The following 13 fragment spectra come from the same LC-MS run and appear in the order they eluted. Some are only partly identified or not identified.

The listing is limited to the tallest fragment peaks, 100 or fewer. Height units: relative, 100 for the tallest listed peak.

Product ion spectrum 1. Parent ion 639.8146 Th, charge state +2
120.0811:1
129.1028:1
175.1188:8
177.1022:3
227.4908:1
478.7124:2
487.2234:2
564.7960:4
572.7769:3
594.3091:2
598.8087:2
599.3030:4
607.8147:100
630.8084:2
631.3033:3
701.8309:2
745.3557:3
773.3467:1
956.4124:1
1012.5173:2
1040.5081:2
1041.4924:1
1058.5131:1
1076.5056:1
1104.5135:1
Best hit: unassigned

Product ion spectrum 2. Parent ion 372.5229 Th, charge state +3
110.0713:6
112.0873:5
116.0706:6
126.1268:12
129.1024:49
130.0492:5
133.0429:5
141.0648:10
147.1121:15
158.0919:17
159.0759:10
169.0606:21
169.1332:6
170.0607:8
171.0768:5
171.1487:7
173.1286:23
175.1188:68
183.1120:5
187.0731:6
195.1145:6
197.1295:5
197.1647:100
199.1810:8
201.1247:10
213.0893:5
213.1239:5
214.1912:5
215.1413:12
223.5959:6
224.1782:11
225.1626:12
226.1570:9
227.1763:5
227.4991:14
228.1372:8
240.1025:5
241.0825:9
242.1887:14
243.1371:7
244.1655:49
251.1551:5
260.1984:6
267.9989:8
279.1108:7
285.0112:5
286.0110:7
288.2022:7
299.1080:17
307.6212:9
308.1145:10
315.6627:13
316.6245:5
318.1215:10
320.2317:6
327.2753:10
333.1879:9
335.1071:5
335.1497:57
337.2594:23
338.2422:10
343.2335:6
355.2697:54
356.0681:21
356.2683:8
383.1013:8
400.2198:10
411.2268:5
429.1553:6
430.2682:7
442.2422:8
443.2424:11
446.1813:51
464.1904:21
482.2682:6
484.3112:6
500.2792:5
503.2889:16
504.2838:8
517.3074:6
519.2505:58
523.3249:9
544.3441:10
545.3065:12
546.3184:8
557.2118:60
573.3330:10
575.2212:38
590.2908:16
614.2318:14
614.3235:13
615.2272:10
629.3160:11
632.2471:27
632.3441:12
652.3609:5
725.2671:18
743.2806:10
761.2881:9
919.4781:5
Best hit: KLLEGE[-18.0106]EC[+57.0215]R (prob. 50%); or KLLEGEE[-18.0106]C[+57.0215]R (prob. 40%)
Fragment annotation, taking the likeliest candidate: Imm-R-17 = 112.0873; Imm-C(cam) = 133.0429; internal GE[-18.0106]-28 = 141.0648; y1-17 = 158.0919; internal EG-28 = 159.0759; internal GE[-18.0106] = 169.0606; b3-18^2 = 169.1332; y1 = 175.1188; internal EG = 187.0731; internal LL-28 = 199.1810; a2 = 214.1912; y3-18^2 = 223.5959; b2-18 = 224.1782; b2-17 = 225.1626; internal LL = 227.1763; internal E[-18.0106]E = 241.0825; b2 = 242.1887; y4-18^2 = 279.1108; y5-18^2 = 307.6212; y5-17^2 = 308.1145; y5^2 = 316.6245; y2-17 = 318.1215; a3 = 327.2753; y2 = 335.1497; b3-18 = 337.2594; b3-17 = 338.2422; b3 = 355.2697; y3-18 = 446.1813; y3 = 464.1904; b4 = 484.3112; b5-18 = 523.3249; y4-18 = 557.2118; y4 = 575.2212; y5-18 = 614.2318; y5-17 = 615.2272; y5 = 632.2471; b6 = 652.3609; y6-18 = 743.2806; y6 = 761.2881

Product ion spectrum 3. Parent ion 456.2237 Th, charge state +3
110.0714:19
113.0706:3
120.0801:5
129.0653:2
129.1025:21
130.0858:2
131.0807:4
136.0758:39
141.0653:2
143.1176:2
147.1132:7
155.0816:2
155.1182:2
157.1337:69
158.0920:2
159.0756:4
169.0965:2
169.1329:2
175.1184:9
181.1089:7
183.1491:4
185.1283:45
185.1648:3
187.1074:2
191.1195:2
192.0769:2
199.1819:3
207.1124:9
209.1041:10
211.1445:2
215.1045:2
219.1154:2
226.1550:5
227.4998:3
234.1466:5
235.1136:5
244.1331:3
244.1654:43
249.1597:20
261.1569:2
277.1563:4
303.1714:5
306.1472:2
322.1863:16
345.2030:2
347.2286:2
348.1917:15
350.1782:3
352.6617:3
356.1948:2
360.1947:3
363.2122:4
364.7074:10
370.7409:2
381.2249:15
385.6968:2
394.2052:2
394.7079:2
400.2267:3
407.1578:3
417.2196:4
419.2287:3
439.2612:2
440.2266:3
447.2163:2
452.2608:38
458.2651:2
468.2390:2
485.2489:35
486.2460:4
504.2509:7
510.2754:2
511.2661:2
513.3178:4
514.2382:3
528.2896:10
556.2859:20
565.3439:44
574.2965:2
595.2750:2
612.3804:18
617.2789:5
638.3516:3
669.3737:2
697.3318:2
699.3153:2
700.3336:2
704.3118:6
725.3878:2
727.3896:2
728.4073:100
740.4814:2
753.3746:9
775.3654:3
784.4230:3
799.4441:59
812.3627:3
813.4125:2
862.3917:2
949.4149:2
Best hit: no confident match

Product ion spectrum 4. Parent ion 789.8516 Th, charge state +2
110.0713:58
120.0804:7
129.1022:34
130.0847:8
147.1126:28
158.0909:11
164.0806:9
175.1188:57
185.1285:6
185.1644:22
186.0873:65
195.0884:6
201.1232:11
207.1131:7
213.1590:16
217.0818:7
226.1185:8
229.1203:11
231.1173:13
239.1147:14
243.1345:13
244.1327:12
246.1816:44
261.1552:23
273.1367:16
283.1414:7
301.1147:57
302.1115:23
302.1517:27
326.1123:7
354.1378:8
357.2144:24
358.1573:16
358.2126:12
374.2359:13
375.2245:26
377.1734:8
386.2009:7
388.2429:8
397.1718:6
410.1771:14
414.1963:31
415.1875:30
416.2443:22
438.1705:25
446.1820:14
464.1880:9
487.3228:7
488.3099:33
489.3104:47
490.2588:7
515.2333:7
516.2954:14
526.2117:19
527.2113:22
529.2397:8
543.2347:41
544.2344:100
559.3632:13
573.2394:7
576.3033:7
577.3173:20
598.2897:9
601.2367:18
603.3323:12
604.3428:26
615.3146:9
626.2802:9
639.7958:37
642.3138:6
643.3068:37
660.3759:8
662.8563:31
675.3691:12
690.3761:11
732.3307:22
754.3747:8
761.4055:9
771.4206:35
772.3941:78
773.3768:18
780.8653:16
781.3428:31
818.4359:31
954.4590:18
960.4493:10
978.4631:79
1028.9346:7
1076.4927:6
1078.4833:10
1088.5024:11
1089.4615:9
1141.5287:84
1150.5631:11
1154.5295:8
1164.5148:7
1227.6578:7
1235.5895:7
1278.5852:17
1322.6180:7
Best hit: N[+0.9840]GQHYC[+57.0215]GASLISDR (prob. 99%)
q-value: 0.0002
Fragment annotation: Imm-H = 110.0713; y1-17 = 158.0909; y1 = 175.1188; b3 = 301.1147; y3 = 377.1734; a4 = 410.1771; b4 = 438.1705; y4 = 490.2588; a5 = 573.2394; b5 = 601.2367; y11^2 = 639.7958; y6 = 690.3761; y13^2 = 732.3307; y7 = 761.4055; prec-17^2 = 781.3428; y8 = 818.4359; y9-18 = 960.4493; y9 = 978.4631; y10 = 1141.5287; y11 = 1278.5852

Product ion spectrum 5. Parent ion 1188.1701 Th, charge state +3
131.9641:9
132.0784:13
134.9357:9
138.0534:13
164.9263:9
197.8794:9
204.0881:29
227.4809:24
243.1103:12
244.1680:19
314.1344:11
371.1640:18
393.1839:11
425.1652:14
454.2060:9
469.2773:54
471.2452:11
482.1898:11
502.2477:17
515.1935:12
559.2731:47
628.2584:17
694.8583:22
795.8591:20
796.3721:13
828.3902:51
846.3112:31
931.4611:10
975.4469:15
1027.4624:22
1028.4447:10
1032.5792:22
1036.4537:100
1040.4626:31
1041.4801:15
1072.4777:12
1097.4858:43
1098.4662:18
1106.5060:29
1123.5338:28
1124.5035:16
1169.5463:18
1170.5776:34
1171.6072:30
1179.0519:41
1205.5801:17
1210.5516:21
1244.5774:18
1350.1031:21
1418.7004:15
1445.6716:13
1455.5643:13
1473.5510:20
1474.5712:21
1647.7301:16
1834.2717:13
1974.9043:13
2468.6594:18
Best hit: GGGGGGGDMAEPSEAGDAPPDDGPP[+15.9949]GELGPDGPDGPEEK at M+2 (prob. 20%); or GGGGGGGDMAEP[+15.9949]SEAGDAPPDDGPPGELGPDGPDGPEEK at M+2 (prob. 15%); or GGGGGGGDMAEPSEAGDAP[+15.9949]PDDGPPGELGPDGPDGPEEK at M+2 (prob. 10%); or GGGGGGGDMAEPSEAGDAPP[+15.9949]DDGPPGELGPDGPDGPEEK at M+2 (prob. 10%); or another sequence or form (prob. 45%)
Fragment annotation, taking the likeliest candidate: y4 = 502.2477; b8 = 515.1935; y5 = 559.2731; b11 = 846.3112; y10 = 1040.4626; y11 = 1097.4858; y12 = 1210.5516; b18-18 = 1455.5643; b18 = 1473.5510

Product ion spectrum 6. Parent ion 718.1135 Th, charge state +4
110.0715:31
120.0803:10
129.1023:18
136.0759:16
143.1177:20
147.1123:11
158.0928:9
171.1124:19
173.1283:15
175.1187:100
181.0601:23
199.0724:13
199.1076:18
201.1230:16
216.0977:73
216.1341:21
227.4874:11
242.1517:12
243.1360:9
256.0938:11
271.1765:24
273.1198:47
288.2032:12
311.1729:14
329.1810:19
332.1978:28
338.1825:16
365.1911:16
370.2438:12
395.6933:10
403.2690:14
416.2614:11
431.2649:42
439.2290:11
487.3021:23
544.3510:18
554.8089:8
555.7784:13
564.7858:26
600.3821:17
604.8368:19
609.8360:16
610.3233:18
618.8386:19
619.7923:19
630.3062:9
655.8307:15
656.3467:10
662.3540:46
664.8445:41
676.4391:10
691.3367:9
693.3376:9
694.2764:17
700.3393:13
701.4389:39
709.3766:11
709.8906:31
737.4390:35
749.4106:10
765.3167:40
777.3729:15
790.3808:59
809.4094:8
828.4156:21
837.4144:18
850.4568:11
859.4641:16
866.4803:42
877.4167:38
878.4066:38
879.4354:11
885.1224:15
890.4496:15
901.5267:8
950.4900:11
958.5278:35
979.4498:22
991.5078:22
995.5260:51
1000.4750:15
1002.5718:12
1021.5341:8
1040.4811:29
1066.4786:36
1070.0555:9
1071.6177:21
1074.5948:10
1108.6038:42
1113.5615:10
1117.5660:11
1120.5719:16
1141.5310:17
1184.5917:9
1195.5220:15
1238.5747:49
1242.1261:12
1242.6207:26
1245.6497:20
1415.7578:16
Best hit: SQGLGGETSTFRPIAKPTYSPASWSSR at M+1 (prob. 99%)
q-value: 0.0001
Fragment annotation: Imm-F = 120.0803; Imm-Y = 136.0759; y1-17 = 158.0928; y1 = 175.1187; b2-17 = 199.0724; b2 = 216.0977; b3-17 = 256.0938; b3 = 273.1198; y7^2 = 395.6933; b18^3 = 610.3233; y11^2 = 619.7923; y6 = 693.3376; y7 = 790.3808; y22^3 = 809.4094; y23^3 = 828.4156; y8 = 877.4167; y25^3 = 885.1224; y9 = 1040.4811; y19^2 = 1070.0555; y20^2 = 1120.5719; y10 = 1141.5310; y11 = 1238.5747; y23^2 = 1242.1261; y23^2+i = 1242.6207

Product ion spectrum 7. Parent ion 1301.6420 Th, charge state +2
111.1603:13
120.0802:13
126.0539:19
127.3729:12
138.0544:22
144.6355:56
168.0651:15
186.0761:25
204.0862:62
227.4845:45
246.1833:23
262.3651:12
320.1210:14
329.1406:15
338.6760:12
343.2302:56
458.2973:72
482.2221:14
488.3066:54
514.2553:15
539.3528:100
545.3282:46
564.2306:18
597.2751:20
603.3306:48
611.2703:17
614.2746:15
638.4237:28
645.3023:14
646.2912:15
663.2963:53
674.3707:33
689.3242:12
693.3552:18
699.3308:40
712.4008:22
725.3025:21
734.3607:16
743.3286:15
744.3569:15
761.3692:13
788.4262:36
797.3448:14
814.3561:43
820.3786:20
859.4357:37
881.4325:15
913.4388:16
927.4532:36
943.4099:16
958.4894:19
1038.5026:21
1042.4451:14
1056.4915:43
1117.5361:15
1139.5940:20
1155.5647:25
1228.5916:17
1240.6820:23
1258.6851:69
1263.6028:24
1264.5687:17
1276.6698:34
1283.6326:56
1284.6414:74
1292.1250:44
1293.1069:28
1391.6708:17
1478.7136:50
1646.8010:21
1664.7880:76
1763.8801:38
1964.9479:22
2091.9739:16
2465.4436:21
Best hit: TASSYQSLVWSDHSQELHSPTLK at M+1 (prob. 90%)
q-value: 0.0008
Fragment annotation: b4-18 = 329.1406; y3-18 = 343.2302; y4 = 458.2973; y5 = 545.3282; b7 = 725.3025; b8-18 = 820.3786; y10 = 1139.5940; y11 = 1276.6698; prec-18^2 = 1292.1250; y12 = 1391.6708; y13 = 1478.7136; y14-18 = 1646.8010; y14 = 1664.7880; y15 = 1763.8801

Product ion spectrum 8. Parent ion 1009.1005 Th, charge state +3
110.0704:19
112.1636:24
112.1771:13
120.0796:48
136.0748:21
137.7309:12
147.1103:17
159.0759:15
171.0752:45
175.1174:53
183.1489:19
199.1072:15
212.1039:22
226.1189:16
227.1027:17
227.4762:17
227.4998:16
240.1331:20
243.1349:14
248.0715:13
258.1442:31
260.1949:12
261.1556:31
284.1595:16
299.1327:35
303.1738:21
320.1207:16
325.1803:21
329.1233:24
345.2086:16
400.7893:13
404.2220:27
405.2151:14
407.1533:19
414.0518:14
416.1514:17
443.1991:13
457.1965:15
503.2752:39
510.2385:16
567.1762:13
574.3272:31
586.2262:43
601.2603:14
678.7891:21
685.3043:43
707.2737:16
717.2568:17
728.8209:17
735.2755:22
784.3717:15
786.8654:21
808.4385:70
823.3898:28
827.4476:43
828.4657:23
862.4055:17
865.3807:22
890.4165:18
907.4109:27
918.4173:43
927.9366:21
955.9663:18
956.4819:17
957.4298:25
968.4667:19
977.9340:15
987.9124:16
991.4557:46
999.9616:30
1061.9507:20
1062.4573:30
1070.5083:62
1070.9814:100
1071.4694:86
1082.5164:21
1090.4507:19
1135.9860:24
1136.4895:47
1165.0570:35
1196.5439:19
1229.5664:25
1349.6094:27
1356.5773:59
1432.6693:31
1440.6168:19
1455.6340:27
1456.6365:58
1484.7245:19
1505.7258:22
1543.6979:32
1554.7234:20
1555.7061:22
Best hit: N[+0.9840]GFSC[+57.0215]SVMPETEEVVC[+57.0215]NNC[+57.0215]PHGITGAR at M+2 (prob. 90%)
Fragment annotation: Imm-H = 110.0704; Imm-F = 120.0796; y1 = 175.1174; y3 = 303.1738; b3 = 320.1207; y4 = 404.2220; b4 = 407.1533; b5 = 567.1762; y6 = 574.3272; internal PETEE = 586.2262; y12^2 = 678.7891; b7-18 = 735.2755; y8 = 808.4385; y17^2 = 957.4298; y9 = 968.4667; y19-17^2 = 1061.9507; y19-17^2+i = 1062.4573; y10 = 1082.5164; y20^2 = 1135.9860; y20^2+i = 1136.4895; y11 = 1196.5439; y12 = 1356.5773; y13 = 1455.6340; y13+i = 1456.6365; y14 = 1554.7234

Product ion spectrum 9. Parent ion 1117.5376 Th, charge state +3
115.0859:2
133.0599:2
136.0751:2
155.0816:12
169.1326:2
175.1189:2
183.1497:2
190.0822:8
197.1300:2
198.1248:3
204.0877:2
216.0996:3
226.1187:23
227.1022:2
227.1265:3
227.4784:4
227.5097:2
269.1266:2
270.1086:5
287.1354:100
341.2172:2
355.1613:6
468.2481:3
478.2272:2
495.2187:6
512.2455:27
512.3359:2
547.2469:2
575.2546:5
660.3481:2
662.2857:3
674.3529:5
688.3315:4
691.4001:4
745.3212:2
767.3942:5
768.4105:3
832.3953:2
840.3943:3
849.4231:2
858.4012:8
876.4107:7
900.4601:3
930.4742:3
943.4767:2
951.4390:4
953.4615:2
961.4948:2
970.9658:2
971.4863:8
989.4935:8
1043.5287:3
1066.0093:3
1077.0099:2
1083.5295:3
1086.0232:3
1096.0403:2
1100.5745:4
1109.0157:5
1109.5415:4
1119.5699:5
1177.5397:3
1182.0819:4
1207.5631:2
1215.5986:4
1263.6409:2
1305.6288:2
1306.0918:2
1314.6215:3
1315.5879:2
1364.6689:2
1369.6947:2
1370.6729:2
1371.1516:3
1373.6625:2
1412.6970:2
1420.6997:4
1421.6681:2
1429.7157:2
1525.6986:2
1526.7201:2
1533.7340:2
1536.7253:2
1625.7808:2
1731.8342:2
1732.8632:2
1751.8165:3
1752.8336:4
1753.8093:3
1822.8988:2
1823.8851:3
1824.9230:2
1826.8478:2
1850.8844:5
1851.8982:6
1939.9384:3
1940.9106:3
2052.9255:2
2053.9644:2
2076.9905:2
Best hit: IPEQGYSTLPEPC[+57.0215]PVRDPEPVYTNVPQPGN (prob. 90%)
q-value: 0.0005 | Termini: one end was not made by the enzyme
Fragment annotation: y1 = 133.0599; Imm-Y = 136.0751; internal PG = 155.0816; internal PV-28 = 169.1326; a2 = 183.1497; y2 = 190.0822; internal PV = 197.1300; internal PQ-28 = 198.1248; internal TN = 216.0996; internal PQ = 226.1187; internal PE = 227.1022; y3-18 = 269.1266; y3-17 = 270.1086; y3 = 287.1354; internal PEQ = 355.1613; b4 = 468.2481; internal VYTN = 478.2272; y5-17 = 495.2187; y5 = 512.2455; internal PVYTNV = 674.3529; b6 = 688.3315; b8-18 = 858.4012; b8 = 876.4107; a9 = 961.4948; b9-18 = 971.4863; b9 = 989.4935; b19^2 = 1083.5295; b11 = 1215.5986; y12 = 1314.6215; b24^2 = 1370.6729; y14 = 1526.7201; b16 = 1824.9230; b17 = 1939.9384

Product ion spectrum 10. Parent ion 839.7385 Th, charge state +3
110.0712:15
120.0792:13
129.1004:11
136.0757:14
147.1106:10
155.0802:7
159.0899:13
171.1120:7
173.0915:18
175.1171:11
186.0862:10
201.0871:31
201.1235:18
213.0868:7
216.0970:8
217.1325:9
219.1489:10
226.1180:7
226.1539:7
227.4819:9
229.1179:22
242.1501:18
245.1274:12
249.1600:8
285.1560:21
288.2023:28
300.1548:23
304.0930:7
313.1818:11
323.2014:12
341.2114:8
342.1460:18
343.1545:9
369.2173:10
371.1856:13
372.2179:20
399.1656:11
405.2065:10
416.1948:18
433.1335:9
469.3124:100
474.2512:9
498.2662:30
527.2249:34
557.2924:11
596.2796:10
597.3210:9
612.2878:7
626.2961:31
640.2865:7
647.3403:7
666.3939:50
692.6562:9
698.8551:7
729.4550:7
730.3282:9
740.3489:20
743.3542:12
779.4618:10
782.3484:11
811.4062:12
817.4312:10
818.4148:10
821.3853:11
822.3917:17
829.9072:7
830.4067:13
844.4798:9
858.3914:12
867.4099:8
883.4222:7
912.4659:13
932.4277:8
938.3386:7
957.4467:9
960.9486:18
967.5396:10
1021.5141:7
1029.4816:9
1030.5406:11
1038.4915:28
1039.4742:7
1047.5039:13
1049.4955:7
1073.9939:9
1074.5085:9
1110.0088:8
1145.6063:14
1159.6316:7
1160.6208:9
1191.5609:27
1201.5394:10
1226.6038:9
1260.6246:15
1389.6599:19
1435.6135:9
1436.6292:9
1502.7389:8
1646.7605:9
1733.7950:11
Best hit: AEVAAPDVEVSLPSVEVDTQAPGAK plus a calcium ion in place of two protons (+37.947 Da), site not determined (prob. 30%); or another sequence or form (prob. 70%)
Fragment annotation: y1-18 = 129.1004; y1 = 147.1106; a2 = 173.0915; b2 = 201.0871; y2-17 = 201.1235; b3 = 300.1548; b4 = 371.1856; y4 = 372.2179; y10^2 = 527.2249; y16^2 = 818.4148; y18^2 = 932.4277; y20-18^2 = 1029.4816; y20^2 = 1038.4915; y21^2 = 1073.9939; b13-18 = 1260.6246

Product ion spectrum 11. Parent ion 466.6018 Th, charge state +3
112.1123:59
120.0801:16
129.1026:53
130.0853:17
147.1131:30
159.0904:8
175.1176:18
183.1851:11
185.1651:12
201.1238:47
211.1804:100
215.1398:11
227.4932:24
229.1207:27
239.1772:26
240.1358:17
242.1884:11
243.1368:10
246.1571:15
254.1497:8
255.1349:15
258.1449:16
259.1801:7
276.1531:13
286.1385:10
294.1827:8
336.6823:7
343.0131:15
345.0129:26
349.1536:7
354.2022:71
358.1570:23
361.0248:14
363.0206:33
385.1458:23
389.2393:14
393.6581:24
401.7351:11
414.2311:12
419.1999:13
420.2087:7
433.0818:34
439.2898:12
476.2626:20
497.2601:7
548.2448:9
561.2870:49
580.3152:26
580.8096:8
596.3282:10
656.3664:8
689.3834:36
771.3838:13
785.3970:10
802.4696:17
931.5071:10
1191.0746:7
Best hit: [+26.0157]-VLDLELKGDIEK (prob. 85%); or another sequence or form (prob. 15%)
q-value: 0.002
Fragment annotation: y1-18 = 129.1026; y1-17 = 130.0853; y1 = 147.1131; a2 = 211.1804; b2 = 239.1772; y2-18 = 258.1449; y2 = 276.1531; internal GDI = 286.1385; y6-17^2 = 336.6823; b3 = 354.2022; y3 = 389.2393; y7^2 = 401.7351; internal LKGD = 414.2311; y5 = 561.2870; y10^2 = 580.3152; b5 = 596.3282; y6 = 689.3834; y7 = 802.4696; y8 = 931.5071

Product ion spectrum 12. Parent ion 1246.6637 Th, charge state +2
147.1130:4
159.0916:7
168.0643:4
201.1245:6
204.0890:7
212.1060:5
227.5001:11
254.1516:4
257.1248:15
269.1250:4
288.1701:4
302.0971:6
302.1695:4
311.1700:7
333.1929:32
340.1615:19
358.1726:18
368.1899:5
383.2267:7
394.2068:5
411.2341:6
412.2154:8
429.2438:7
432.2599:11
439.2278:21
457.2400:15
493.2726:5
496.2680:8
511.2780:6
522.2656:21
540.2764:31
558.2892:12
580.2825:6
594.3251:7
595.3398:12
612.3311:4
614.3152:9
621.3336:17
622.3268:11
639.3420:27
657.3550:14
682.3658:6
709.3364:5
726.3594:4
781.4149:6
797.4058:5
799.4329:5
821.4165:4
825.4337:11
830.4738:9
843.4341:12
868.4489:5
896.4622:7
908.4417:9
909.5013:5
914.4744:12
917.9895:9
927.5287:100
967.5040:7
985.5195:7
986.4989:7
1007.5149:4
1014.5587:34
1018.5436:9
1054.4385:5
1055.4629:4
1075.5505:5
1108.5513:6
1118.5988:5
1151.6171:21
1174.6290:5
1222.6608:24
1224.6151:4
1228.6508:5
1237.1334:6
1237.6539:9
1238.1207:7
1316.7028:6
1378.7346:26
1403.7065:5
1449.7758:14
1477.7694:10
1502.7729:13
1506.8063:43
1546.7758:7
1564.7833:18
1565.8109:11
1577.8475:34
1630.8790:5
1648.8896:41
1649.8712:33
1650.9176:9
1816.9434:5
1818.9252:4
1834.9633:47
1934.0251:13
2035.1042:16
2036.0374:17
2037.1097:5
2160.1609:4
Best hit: AGQTVTVWAAGAGVAHSPPSTLVWK at M+1 (prob. 99%)
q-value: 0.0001
Fragment annotation: y1 = 147.1130; Imm-W = 159.0916; internal TV = 201.1245; b3 = 257.1248; internal TVT = 302.1695; y2 = 333.1929; b4-18 = 340.1615; b4 = 358.1726; a5 = 429.2438; y3 = 432.2599; b5-18 = 439.2278; b5 = 457.2400; b6-18 = 540.2764; b6 = 558.2892; b7-18 = 639.3420; b7 = 657.3550; b8-18 = 825.4337; y7 = 830.4738; b8 = 843.4341; b9-18 = 896.4622; b9 = 914.4744; y18^2 = 917.9895; y8 = 927.5287; y19^2 = 967.5040; b10 = 985.5195; y9 = 1014.5587; y10 = 1151.6171; y11 = 1222.6608; prec-17^2 = 1237.6539; y13 = 1378.7346; y14 = 1449.7758; b16 = 1477.7694; y15 = 1506.8063; b17-18 = 1546.7758; b17 = 1564.7833; y16 = 1577.8475; y17-18 = 1630.8790; y17 = 1648.8896; y18-18 = 1816.9434; y18 = 1834.9633; y19 = 1934.0251; y20 = 2035.1042

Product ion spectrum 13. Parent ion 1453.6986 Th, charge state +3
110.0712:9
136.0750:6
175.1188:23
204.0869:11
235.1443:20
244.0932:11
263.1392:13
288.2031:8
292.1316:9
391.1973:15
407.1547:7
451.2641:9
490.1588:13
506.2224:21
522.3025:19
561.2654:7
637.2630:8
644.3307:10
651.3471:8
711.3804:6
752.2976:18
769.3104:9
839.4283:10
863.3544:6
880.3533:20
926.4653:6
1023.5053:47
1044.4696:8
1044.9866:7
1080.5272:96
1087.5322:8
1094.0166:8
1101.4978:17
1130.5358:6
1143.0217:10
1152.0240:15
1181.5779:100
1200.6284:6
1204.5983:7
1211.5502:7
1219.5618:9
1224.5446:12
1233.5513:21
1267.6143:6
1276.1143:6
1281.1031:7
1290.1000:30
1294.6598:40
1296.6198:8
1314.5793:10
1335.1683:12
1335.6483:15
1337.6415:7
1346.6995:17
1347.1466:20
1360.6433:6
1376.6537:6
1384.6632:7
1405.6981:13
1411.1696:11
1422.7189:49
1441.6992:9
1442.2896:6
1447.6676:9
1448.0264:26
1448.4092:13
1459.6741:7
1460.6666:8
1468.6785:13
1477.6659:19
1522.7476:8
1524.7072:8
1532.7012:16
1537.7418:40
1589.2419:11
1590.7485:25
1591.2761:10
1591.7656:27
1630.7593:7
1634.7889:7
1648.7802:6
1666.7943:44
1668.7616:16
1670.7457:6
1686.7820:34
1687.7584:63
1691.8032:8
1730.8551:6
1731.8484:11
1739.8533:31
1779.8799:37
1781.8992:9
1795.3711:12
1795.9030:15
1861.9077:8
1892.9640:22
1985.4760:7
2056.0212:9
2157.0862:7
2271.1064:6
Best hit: VYQDMDQPLSHYLVSSSHNTYLLEDQLTGPSSTEAYIR at M+1 (prob. 99%)
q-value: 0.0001
Fragment annotation: Imm-H = 110.0712; Imm-Y = 136.0750; y1 = 175.1188; a2 = 235.1443; internal QD = 244.0932; b2 = 263.1392; y2 = 288.2031; internal YQ = 292.1316; b3 = 391.1973; internal YQD = 407.1547; y3 = 451.2641; internal QDMD = 490.1588; b4 = 506.2224; y4 = 522.3025; b5 = 637.2630; y5 = 651.3471; internal PLSHYL = 711.3804; b6 = 752.2976; y7 = 839.4283; b7 = 880.3533; y8 = 926.4653; y9 = 1023.5053; b18^2 = 1044.4696; y10 = 1080.5272; b19^2 = 1101.4978; b20-18^2 = 1143.0217; b20^2 = 1152.0240; y11 = 1181.5779; y21^2 = 1204.5983; b21-18^2 = 1224.5446; b21^2 = 1233.5513; b22-18^2 = 1281.1031; b22^2 = 1290.1000; y12 = 1294.6598; b11 = 1314.5793; b23-18^2 = 1337.6415; y25^2 = 1384.6632; y13-17 = 1405.6981; b24^2 = 1411.1696; y13 = 1422.7189; prec-17^3 = 1447.6676; b25-18^2 = 1459.6741; b25^2 = 1468.6785; y27^2 = 1522.7476; b26^2 = 1532.7012; y14 = 1537.7418; b27^2 = 1589.2419; b13 = 1590.7485; y28^2 = 1591.2761; y28^2+i = 1591.7656; b28-18^2 = 1630.7593; y29^2 = 1634.7889; y15-18 = 1648.7802; y15 = 1666.7943; y31-18^2 = 1730.8551; y31^2 = 1739.8533; y16 = 1779.8799; y32-17^2 = 1795.3711; y17 = 1892.9640; y18 = 2056.0212; y19 = 2157.0862; y20 = 2271.1064

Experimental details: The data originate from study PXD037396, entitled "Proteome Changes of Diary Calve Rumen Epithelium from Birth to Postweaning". The sample material stems from Bos taurus. Digestion protease: trypsin. Instrument: Q Exactive HF (fragmentation by HCD).